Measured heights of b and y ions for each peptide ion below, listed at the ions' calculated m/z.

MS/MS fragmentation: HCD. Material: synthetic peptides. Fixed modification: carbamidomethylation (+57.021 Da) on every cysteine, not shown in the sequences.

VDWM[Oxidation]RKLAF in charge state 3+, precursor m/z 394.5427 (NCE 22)
166.086 3 (y1)
215.103 5 (b2)
237.123 1 (y2)
391.223 1 (y6^2+)
484.263 31 (y7^2+)
508.771 3 (b8^2+)
541.776 100 (y8^2+)

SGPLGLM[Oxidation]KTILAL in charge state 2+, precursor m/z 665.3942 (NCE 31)
132.102 42 (y1)
145.061 6 (b2)
203.139 100 (y2)
242.114 76 (b3)
316.223 15 (y3)
355.198 21 (b4)
412.219 15 (b5)
451.244 56 (b9^2+)
507.786 22 (b10^2+)
525.303 18 (b6)
564.328 11 (b11^2+)
593.367 32 (y11^2+)
599.847 8 (b12^2+)
658.450 7 (y6)
672.339 12 (b7)
800.433 14 (b8)
805.485 12 (y7)
901.481 40 (b9)
975.591 32 (y9)
1014.565 83 (b10)
1127.649 39 (b11)
1198.686 11 (b12)

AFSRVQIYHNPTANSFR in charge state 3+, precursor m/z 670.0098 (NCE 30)
175.119 6 (y1)
219.113 2 (b2)
322.187 1 (y2)
345.190 7 (b6^2+)
396.704 15 (y7^2+)
401.732 5 (b7^2+)
409.219 2 (y3)
453.725 3 (y8^2+)
462.246 2 (b4)
483.264 2 (b8^2+)
522.255 10 (y9^2+)
523.262 5 (y4)
551.793 38 (b9^2+)
561.314 2 (b5)
594.299 12 (y5)
603.786 2 (y10^2+)
608.815 63 (b10^2+)
657.341 2 (b11^2+)
689.373 13 (b6)
695.347 10 (y6)
707.865 1 (b12^2+)
792.400 100 (y7)
802.457 23 (b7)
843.921 1 (b15^2+)
895.458 2 (y15^2+)
906.443 26 (y8)
965.520 40 (b8)
1043.502 5 (y9)
1102.579 5 (b9)
1216.622 4 (b10)

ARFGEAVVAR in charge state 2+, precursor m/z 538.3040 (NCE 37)
175.119 88 (y1)
228.146 19 (b2)
246.156 11 (y2)
316.661 4 (b6^2+)
345.224 9 (y3)
415.730 2 (b8^2+)
444.293 12 (y4)
502.785 6 (y9^2+)
515.330 37 (y5)
561.278 21 (b5)
632.315 40 (b6)
644.373 17 (y6)
701.394 63 (y7)
731.383 60 (b7)
830.452 31 (b8)
848.462 100 (y8)
901.489 21 (b9)

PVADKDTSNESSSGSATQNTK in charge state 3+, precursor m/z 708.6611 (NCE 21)
147.113 8 (y1)
197.128 37 (b2)
248.160 10 (y2)
268.166 8 (b3)
362.203 12 (y3)
375.193 2 (y7^2+)
383.193 5 (b4)
403.704 3 (y8^2+)
447.220 14 (y9^2+)
464.722 7 (b9^2+)
490.262 17 (y4)
490.736 15 (y10^2+)
529.243 51 (b10^2+)
534.252 15 (y11^2+)
572.759 68 (b11^2+)
591.310 51 (y5)
598.773 24 (y12^2+)
616.276 53 (b12^2+)
626.314 3 (b6)
655.795 3 (y13^2+)
659.792 51 (b13^2+)
662.347 42 (y6)
688.302 32 (b14^2+)
727.362 3 (b7)
731.818 34 (b15^2+)
749.379 51 (y7)
749.834 12 (y15^2+)
767.337 32 (b16^2+)
806.400 100 (y8)
814.394 5 (b8)
817.861 14 (b17^2+)
871.395 3 (y17^2+)
881.890 14 (b18^2+)
893.432 75 (y9)
928.437 5 (b9)
928.909 7 (y18^2+)
938.911 8 (b19^2+)
964.427 97 (y19^2+)
980.464 54 (y10)
989.435 7 (b20^2+)
1013.962 14 (y20^2+)
1057.480 12 (b10)
1067.496 34 (y11)
1144.512 8 (b11)
1196.539 3 (y12)
1231.544 5 (b12)

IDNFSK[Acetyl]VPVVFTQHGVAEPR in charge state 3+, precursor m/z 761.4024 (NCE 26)
229.118 6 (b2)
272.172 16 (y2)
343.161 14 (b3)
472.251 3 (y4)
490.230 4 (b4)
571.291 4 (y10^2+)
577.262 2 (b5)
620.825 7 (y11^2+)
628.341 7 (y6)
670.359 3 (y12^2+)
718.886 100 (y13^2+)
747.367 4 (b6)
765.400 8 (y7)
768.420 29 (y14^2+)
846.436 3 (b7)
853.473 12 (y15^2+)
893.459 3 (y8)
896.989 32 (y16^2+)
970.523 8 (y17^2+)
994.506 5 (y9)
1027.545 3 (y18^2+)
1085.058 3 (y19^2+)
1141.575 7 (y10)
1240.643 4 (y11)
1436.765 14 (y13)

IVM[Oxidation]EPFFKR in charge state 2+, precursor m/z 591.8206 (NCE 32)
175.119 23 (y1)
213.160 21 (b2)
303.214 4 (y2)
347.705 8 (y5^2+)
360.195 15 (b3)
450.282 5 (y3)
485.744 22 (y7^2+)
489.238 2 (b4)
535.279 24 (y8^2+)
597.351 5 (y4)
694.404 100 (y5)
823.446 43 (y6)
970.482 45 (y7)
1069.550 4 (y8)

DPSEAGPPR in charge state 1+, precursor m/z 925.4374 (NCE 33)
369.224 2 (y3)
497.283 8 (y5)
713.358 1 (y7)
810.410 100 (y8)